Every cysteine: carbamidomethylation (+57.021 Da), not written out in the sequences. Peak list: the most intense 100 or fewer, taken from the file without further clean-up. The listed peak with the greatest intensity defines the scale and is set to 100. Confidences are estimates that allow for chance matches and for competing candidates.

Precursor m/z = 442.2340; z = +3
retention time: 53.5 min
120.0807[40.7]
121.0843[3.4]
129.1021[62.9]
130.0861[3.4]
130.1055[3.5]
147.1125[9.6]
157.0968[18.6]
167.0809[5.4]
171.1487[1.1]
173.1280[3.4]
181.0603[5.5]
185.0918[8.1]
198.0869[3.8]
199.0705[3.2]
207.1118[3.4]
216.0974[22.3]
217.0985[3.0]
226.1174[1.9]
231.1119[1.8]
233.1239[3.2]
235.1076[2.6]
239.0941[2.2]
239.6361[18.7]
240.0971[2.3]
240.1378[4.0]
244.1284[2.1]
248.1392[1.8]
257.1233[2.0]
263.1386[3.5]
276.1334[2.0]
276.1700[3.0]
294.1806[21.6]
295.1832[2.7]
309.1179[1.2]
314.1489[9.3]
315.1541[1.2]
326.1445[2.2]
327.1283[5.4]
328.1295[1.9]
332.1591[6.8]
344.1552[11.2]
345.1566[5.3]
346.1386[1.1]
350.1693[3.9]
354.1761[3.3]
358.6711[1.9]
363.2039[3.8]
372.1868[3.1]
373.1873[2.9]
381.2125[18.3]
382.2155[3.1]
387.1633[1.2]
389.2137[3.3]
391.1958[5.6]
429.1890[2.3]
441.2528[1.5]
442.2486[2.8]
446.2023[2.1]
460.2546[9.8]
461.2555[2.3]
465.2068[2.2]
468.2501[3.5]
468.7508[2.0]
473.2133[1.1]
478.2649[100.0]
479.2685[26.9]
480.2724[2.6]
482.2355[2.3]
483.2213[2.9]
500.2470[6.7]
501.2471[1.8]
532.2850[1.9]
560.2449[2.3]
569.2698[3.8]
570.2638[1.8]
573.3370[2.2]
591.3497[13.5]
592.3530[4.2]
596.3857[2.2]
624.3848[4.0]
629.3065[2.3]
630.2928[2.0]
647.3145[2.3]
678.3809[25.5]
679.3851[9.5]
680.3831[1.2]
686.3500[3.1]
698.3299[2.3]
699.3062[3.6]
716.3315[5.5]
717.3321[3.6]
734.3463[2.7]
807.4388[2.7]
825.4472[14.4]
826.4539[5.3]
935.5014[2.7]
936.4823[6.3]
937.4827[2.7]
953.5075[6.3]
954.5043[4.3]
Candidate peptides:
1. GVSQQFSLPSFK | 99%
Formula: C61H93N15O18 | Monoisotopic mass: 1323.6823 Da | Precursor error: -1.6 ppm | Share of listed intensity explained: 87% | Backbone bonds with an ion: 10 of 11 | Taxon: Homo sapiens | Observed mass: 1323.680 Da | Order not fixed by the main ion series: G1-V2
Fragment annotation:
147.1125 → y1
294.1806 → y2
381.2125 → y3
478.2649 → y4
239.6361 → y4++
591.3497 → y5
678.3809 → y6
825.4472 → y7
953.5075 → y8
157.0968 → b2
244.1284 → b3
372.1868 → b4
500.2470 → b5
647.3145 → b6
734.3463 → b7
130.0861 → y1-NH3
276.1700 → y2-H2O
363.2039 → y3-H2O
460.2546 → y4-H2O
573.3370 → y5-H2O
807.4388 → y7-H2O
935.5014 → y8-H2O
936.4823 → y8-NH3
468.2501 → y8-H2O++
532.2850 → y9-H2O++
226.1174 → b3-H2O
354.1761 → b4-H2O
482.2355 → b5-H2O
483.2213 → b5-NH3
629.3065 → b6-H2O
630.2928 → b6-NH3
716.3315 → b7-H2O
129.1021 → a2
167.0809 → int. PS-H2O
185.0918 → int. PS
198.0869 → int. SQ-H2O
207.1118 → int. FS-CO
216.0974 → int. SQ
217.0985 → int. FS-H2O
235.1076 → int. FS
248.1392 → int. QF-CO
257.1233 → int. QQ
276.1334 → int. QF
314.1489 → int. PSF-H2O
326.1445 → int. SQQ-H2O
332.1591 → int. PSF
344.1552 → int. SQQ
120.0807 → imm F
121.0843 → imm F M+1
130.1055 → a2 M+1
240.1378 → y4++ M+1
295.1832 → y2 M+1
315.1541 → int. PSF-H2O M+1
345.1566 → int. SQQ M+1
382.2155 → y3 M+1
461.2555 → y4-H2O M+1
468.7508 → y8-H2O++ M+1
479.2685 → y4 M+1
480.2724 → y4 M+2
501.2471 → b5 M+1
592.3530 → y5 M+1
679.3851 → y6 M+1
680.3831 → y6 M+2
717.3321 → b7-H2O M+1
826.4539 → y7 M+1
937.4827 → y8-NH3 M+1
954.5043 → y8 M+1

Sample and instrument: Material from Homo sapiens was analysed. Proteins were cut into peptides with trypsin. Fragmentation: HCD.